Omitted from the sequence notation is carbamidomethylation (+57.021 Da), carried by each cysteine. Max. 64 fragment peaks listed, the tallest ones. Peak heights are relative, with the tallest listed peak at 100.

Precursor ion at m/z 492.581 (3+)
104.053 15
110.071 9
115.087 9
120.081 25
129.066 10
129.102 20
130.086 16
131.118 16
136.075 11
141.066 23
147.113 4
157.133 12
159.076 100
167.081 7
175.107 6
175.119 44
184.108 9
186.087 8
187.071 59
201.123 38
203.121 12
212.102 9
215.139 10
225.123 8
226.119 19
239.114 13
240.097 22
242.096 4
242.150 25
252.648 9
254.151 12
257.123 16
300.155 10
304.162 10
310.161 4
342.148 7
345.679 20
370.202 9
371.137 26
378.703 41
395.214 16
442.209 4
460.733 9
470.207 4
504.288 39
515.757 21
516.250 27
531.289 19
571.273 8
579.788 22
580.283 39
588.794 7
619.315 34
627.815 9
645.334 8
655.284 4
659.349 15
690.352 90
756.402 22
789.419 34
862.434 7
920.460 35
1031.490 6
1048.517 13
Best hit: DALQQMVADSNKR, 99%
Modifications: none | Monoisotopic mass: 1474.7198 Da | Share of listed intensity explained: 58% | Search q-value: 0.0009 | Measured neutral mass: 1474.721 Da | Cleavage: one end was not made by the enzyme | Residues whose order the peaks leave open: D1-A2, S10-K12
Peak identities: y1 175.119, y4 504.288, y4++ 252.648, y5 619.315, y5++ 310.161, y6 690.352, y6++ 345.679, y7 789.419, y7++ 395.214, y8 920.460, y8++ 460.733, y9 1048.517, y10++ 588.794, y11++ 645.334, b2 187.071, b3 300.155, y9-NH3 1031.490, y9-H2O++ 515.757, y9-NH3++ 516.250, y10-H2O++ 579.788, y10-NH3++ 580.283, a2 159.076, int LQ 242.150, int QQ 257.123, immonium M 104.053

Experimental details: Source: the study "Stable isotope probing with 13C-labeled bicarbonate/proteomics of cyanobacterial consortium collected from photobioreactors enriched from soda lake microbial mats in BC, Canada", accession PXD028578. Sample details: organism: cyanobacterial consortium (Candidatus Phormidium alkaliphilum with heterotrophic bacteria); material: cell pellet; treatment: 13C-bicarbonate (2% 13C); setting: stirred photobioreactor, 16:8 h light:dark. Proteins were cut into peptides with trypsin. Fragment spectra were generated by HCD and measured on Q Exactive.